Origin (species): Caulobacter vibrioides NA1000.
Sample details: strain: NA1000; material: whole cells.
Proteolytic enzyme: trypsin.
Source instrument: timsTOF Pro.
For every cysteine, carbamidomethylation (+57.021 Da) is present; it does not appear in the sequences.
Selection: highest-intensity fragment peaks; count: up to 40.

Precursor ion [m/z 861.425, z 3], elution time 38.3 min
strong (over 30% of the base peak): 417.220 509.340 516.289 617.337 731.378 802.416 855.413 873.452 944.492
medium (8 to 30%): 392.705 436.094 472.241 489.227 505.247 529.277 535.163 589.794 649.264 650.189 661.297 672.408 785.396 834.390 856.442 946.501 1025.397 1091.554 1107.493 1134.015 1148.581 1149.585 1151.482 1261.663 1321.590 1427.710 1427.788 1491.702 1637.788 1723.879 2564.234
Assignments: 417.22 = y4, 516.29 = y5 +V, 617.34 = y6 +T, 731.38 = y7 +N, 802.42 = y8 +A, 873.45 = y9 +A, 944.49 = y10 +A, 1091.55 = y11 +F, 1148.58 = y12 +G, 1261.66 = y13 +L, 509.34 = b5, 672.41 = b6 +Y, 1107.49 = b9 +DCC, 1321.59 = b11 +VD, 661.30 = b11 2+, 1491.70 = b13 +LG, 855.41 = b15 2+ +FA, 785.40 = y8-NH3, 392.71 = y8-H2O 2+, 1134.02 = y21-NH3 2+, 436.09 = int(DCC), 535.16 = int(DCCV), 649.26 = int(PIYDC), 1149.59 = y12 iso1
Rank 1: AVKPIYDCCVDLGFAAANTVGNAR
Assignment confidence: near certain
Formula: C111H176N32O35S2; Calculated monoisotopic mass: 2581.2417 Da; Explained intensity: 77%; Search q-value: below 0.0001; Protein: YdcF-like family protein (CCNA_02301, A0A0H3C9H1); Protein's organism: Caulobacter vibrioides; Measured neutral mass: 2581.253 Da